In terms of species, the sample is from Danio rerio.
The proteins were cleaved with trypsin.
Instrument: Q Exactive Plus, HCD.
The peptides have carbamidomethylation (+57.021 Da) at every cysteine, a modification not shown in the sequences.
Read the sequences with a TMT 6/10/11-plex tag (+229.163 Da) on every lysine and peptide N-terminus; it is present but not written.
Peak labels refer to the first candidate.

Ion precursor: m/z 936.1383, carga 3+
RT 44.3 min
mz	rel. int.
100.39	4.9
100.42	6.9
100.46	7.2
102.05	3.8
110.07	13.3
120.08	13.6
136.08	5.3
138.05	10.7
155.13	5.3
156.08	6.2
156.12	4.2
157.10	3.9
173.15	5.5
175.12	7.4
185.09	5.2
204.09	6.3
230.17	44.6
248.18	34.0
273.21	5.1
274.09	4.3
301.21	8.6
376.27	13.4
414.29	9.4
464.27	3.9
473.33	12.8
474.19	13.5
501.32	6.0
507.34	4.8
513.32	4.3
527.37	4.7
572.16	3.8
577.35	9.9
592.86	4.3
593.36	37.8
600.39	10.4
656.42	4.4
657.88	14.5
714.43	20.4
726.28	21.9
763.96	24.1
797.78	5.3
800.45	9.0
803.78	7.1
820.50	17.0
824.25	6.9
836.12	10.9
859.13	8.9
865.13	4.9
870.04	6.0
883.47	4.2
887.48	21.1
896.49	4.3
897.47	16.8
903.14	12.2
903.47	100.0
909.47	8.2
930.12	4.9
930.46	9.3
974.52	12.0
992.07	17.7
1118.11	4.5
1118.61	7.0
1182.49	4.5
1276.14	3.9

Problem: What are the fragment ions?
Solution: {"572.16": "y4", "824.25": "y6 +HD", "301.21": "b1 +A", "414.29": "b2 +L", "527.37": "b3 +L", "656.42": "b4 +E", "507.34": "b5++ +K", "593.36": "b7++ +GD", "657.88": "b8++ +E", "714.43": "b9++ +L", "763.96": "b10++ +V", "820.50": "b11++ +L", "870.04": "b12++ +V", "992.07": "b14++ +ED", "1118.11": "b16++ +HD", "474.19": "y4-H3PO4", "726.28": "y6-H3PO4", "1182.49": "y10-H3PO4", "273.21": "a1", "903.47": "precursor-H3PO4+++", "930.12": "precursor-H2O+++", "930.46": "precursor-NH3+++", "600.39": "internal-LEK", "102.05": "E immonium", "110.07": "H immonium", "230.17": "tag ion", "1118.61": "b16++ isotope"}

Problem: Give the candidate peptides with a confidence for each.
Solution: ALLEKGDELVLVEDHDRDS[Phospho]D
Conf.: 0.99